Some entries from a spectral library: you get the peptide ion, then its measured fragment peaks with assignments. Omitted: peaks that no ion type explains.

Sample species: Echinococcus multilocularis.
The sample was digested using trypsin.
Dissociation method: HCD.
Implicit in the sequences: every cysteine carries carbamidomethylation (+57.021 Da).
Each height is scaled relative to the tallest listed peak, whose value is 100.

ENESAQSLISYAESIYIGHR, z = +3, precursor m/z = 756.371
173.129 25 internal-SL-CO
175.119 65 y1
201.124 42 internal-SL
216.098 25 a2
226.083 77 b2-H2O
244.093 37 b2
355.125 27 b3-H2O
369.199 62 y3
482.282 47 y4
645.348 100 y5
758.426 30 y6
845.464 86 y7
974.503 83 y8
1045.544 95 y9
1208.603 45 y10
1295.638 100 y11
1408.718 35 y12
Confidence in the match: 0.99

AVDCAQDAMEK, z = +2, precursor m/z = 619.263
101.072 8 immonium Q
129.103 9 y1-H2O
130.087 6 y1-NH3
133.043 5 immonium C(cam)
143.118 100 a2
147.113 11 y1
171.113 31 b2
215.103 5 internal-VD
248.071 4 internal-DC-CO
258.145 8 a3
276.065 10 internal-DC
276.155 6 y2
286.140 9 b3
347.103 6 internal-DCA
407.197 9 y3
478.233 15 y4
593.262 12 y5
703.306 4 y6-H2O
704.288 8 y6-NH3
721.320 13 y6
792.361 22 y7
952.384 11 y8
1067.414 26 y9
Confidence in the match: 0.99